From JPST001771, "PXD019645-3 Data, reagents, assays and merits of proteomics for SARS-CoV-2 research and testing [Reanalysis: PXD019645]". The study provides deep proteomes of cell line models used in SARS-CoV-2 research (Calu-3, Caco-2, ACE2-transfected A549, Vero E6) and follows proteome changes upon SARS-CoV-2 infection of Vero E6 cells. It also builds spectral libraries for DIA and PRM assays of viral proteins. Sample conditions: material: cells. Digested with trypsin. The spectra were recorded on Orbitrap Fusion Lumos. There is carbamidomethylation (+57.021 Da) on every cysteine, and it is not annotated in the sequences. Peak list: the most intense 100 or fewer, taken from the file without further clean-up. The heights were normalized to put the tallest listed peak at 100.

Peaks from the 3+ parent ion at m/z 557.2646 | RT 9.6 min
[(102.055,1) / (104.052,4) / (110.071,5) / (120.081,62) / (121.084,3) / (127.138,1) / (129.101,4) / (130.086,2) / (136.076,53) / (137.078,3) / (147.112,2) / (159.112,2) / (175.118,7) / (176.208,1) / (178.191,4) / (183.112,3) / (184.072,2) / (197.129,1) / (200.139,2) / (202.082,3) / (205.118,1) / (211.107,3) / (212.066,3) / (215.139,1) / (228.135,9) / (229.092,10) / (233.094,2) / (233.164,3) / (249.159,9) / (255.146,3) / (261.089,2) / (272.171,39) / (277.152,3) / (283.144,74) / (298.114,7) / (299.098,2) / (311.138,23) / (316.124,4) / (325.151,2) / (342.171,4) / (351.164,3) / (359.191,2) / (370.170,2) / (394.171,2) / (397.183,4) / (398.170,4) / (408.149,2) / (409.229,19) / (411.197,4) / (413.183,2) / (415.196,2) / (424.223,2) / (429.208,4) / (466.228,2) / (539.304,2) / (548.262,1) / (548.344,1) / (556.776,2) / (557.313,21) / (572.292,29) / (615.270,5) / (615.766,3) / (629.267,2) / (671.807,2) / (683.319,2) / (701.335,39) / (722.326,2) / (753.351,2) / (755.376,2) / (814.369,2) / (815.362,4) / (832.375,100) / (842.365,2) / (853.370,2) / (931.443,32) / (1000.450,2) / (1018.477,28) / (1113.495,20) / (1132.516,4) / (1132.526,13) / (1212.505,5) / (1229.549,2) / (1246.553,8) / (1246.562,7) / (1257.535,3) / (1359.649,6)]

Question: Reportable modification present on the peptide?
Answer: None to report.

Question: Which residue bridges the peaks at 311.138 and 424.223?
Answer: The gap comes to 113.085. The residue that fits is leucine or isoleucine (L/I), residue mass 113.084.

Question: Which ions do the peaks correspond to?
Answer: 175.118 [y1 +R], 272.171 [y2 +P], 409.229 [y3 +H], 205.118 [y3++], 572.292 [y4 +Y], 701.335 [y5 +E], 832.375 [y6 +M], 931.443 [y7 +V], 466.228 [y7++], 1018.477 [y8 +S], 1132.516 [y9 +N], 1246.562 [y10 +N], 1359.649 [y11 +L], 311.138 [b2 +FY], 424.223 [b3 +L], 255.146 [y2-NH3], 683.319 [y5-H2O], 342.171 [y5-H2O++], 814.369 [y6-H2O], 615.270 [y10-NH3++], 671.807 [y11-NH3++], 753.351 [y12-NH3++], 283.144 [a2], 184.072 [internal NS-H2O], 200.139 [internal LN-CO], 202.082 [internal NS], 228.135 [internal LN], 229.092 [internal NN], 233.094 [internal ME-CO], 249.159 [internal YL-CO], 261.089 [internal ME], 277.152 [internal YL], 298.114 [internal NNS-H2O], 316.124 [internal NNS], 429.208 [internal LNNS], 102.055 [E immonium], 104.052 [M immonium], 110.071 [H immonium], 120.081 [F immonium], 136.076 [Y immonium], 121.084 [F immonium isotope], 137.078 [Y immonium isotope], 615.766 [y10-NH3++ isotope]

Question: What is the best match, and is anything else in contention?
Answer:
#1 FYLNNSVMEYHPR, confident